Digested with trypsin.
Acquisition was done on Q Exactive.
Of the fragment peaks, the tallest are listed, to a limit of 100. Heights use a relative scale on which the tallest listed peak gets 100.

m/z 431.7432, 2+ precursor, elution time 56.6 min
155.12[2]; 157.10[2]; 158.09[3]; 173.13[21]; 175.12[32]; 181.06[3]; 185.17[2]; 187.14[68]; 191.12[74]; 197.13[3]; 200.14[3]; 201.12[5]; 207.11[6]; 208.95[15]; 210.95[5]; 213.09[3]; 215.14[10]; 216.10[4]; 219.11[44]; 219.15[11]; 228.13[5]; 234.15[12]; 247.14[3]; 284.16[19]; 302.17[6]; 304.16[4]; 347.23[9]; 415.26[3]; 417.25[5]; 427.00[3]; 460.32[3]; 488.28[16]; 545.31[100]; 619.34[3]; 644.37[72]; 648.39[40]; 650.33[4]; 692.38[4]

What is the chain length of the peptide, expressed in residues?
Residue count: 8.

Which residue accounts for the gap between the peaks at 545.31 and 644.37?
The step is 99.06; valine (V) has residue mass 99.07 and matches it.

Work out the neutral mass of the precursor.
The value is 861.472 Da, the product of (m/z − 1.00728) and 2.

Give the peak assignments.
157.10  internal VG
158.09  y(1)-NH3
175.12  y(1)
191.12  a(2)
219.11  b(2)
219.15  internal FV-CO
228.13  internal VGA
247.14  internal FV
304.16  y(2)
417.25  y(3)
488.28  y(4)
545.31  y(5)
644.37  y(6)

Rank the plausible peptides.
AFVGALER
Posterior probability: 99%

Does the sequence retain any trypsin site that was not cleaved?
Zero missed sites.

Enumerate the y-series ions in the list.
y1, y2, y3, y4, y5 and y6.